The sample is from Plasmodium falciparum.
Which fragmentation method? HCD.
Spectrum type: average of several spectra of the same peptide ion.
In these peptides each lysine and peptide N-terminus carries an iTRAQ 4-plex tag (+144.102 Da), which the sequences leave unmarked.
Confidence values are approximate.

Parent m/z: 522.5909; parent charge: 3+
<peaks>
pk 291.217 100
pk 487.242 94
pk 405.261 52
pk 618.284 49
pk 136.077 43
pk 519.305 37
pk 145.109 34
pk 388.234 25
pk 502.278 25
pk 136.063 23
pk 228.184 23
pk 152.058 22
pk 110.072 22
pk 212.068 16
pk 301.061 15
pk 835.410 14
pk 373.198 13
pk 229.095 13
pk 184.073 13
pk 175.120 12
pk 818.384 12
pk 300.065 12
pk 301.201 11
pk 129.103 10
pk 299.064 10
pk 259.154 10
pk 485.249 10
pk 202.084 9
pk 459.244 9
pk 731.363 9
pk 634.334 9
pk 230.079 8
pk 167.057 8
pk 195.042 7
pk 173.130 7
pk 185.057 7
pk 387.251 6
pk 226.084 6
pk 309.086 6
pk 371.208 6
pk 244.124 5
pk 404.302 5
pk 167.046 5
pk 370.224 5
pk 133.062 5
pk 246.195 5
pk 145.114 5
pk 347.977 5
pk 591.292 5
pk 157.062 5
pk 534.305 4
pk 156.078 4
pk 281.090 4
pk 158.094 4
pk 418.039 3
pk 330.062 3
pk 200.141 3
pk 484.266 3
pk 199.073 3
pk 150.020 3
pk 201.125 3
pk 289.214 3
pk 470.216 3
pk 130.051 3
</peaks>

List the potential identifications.
NNNMISNDNNK
Assignment confidence: 99%

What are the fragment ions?
y1 at 291.22; y2 at 405.26; y3 at 519.31; y4 at 634.33; y6 at 835.41; b1 at 259.15; b2 at 373.20; b3 at 487.24; b4 at 618.28; b5 at 731.36; y2-H2O at 387.25; y2-NH3 at 388.23; y3-NH3 at 502.28; b3-NH3 at 470.22; a3 at 459.24; int IS-CO at 173.13; int SN-H2O at 184.07; int IS at 201.13; int SN at 202.08; int NN at 229.10; int ND at 230.08; intact tag at 145.11

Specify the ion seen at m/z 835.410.
The peak at m/z 835.410 belongs to y6, i.e. the last 6 residues (SNDNNK), charge 1+.

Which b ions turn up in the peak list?
b1, b2, b3, b4 and b5.

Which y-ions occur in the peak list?
y1, y2, y3, y4 and y6.